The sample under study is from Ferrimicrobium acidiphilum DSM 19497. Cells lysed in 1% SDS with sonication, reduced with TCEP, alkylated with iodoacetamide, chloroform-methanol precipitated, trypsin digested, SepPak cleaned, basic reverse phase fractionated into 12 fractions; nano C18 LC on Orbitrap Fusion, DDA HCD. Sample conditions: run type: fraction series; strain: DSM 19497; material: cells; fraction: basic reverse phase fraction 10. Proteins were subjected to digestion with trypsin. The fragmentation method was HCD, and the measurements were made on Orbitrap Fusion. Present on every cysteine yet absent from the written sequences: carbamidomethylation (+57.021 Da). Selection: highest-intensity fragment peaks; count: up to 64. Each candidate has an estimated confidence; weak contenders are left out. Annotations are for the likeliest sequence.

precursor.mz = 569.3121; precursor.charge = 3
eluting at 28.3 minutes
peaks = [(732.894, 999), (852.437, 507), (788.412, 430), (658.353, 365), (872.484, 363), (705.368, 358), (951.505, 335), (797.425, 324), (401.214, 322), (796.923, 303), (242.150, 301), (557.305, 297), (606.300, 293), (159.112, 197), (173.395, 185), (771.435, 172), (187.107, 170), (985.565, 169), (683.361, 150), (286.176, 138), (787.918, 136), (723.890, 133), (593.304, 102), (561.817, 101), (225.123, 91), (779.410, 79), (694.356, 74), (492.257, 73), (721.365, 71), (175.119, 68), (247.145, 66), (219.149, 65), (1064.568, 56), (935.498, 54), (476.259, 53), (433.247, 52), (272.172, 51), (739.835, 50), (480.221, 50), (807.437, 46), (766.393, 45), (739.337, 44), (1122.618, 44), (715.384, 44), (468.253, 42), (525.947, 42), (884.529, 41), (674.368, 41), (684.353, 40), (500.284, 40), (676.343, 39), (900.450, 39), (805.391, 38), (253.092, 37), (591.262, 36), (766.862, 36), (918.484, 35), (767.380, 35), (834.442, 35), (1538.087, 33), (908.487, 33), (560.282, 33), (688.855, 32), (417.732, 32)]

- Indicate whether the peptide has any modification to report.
  No, none.

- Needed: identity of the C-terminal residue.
  R (arginine).

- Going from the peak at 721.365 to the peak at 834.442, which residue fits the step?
  That is a gap of 113.077, so it matches leucine or isoleucine (L/I) (residue mass 113.084).

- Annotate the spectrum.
  y1 +R 175.119 | y3 +PE 401.214 | y4 +V 500.284 | y5 +G 557.305 | y6 +T 658.353 | y7 +L 771.435 | y8 +T 872.484 | y9 +L 985.565 | y10 +H 1122.618 | y10²⁺ 561.817 | y12²⁺ +NE 683.361 | y13²⁺ +V 732.894 | y14²⁺ +Q 796.923 | b2 +IQ 242.150 | b6 721.365 | b7 +L 834.442 | b7²⁺ 417.732 | b8 +T 935.498 | b8²⁺ 468.253 | y13-H2O²⁺ 723.890 | y14-H2O²⁺ 787.918 | y14-NH3²⁺ 788.412 | b2-NH3 225.123 | int(VNEH) 480.221 | y14²⁺ M+1 797.425

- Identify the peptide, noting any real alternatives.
  IQVNEHLTLTGVPER (0.99)

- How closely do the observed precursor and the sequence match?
  Against the calculated m/z of 569.3126, the error is -0.8 ppm.

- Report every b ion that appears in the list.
  b2, b6, b7 and b8.

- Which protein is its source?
  Type I restriction enzyme EcoKI subunit R (FEAC_19760, A0A0D8FT05), residues 1503 to 1517.

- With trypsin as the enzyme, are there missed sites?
  Zero missed sites.